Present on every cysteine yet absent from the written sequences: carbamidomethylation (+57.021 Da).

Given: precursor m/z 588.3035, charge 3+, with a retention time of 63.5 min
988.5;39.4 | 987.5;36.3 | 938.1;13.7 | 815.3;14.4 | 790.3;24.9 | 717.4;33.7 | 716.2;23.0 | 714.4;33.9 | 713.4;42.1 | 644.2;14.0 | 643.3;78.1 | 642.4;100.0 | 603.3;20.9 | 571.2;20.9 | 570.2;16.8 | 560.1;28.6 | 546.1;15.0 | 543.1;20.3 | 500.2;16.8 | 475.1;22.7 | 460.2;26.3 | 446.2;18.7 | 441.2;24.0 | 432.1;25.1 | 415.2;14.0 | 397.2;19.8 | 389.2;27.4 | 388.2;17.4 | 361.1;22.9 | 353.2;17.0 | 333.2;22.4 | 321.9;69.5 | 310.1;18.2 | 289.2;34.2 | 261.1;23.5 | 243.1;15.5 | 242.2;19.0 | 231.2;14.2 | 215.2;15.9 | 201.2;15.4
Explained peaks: y3 at 333.2 | y4 at 446.2 | y6 at 642.4 | y6++ at 321.9 | y7 at 713.4 | b4 at 560.1 | b6 at 790.3 | b7-H2O++ at 460.2
Proposed sequence: EDWETEFLAPVLSVK (90%)
PTMs: none | Share of listed intensity explained: 31% | Bonds covered: 6 of 14 | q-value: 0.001 | Source protein: Gamma-glutamyl phosphate reductase (proA, P39821) | Position in protein: 305-319 | Taxon: Bacillus subtilis | Observed mass: 1761.889 Da

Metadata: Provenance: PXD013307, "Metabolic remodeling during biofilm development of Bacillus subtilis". The sample material stems from Bacillus subtilis subsp. subtilis NCIB 3610 = ATCC 6051 = DSM 10. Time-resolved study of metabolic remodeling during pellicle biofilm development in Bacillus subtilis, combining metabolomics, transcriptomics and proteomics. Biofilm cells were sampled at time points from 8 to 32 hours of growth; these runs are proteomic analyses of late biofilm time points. Experimental condition: strain: NCIB 3610; material: pellicle biofilm cells; time: 28 h. Proteolysis: trypsin. Fragmentation | HCD. Expect fragment mass errors of up to 0.5 m/z.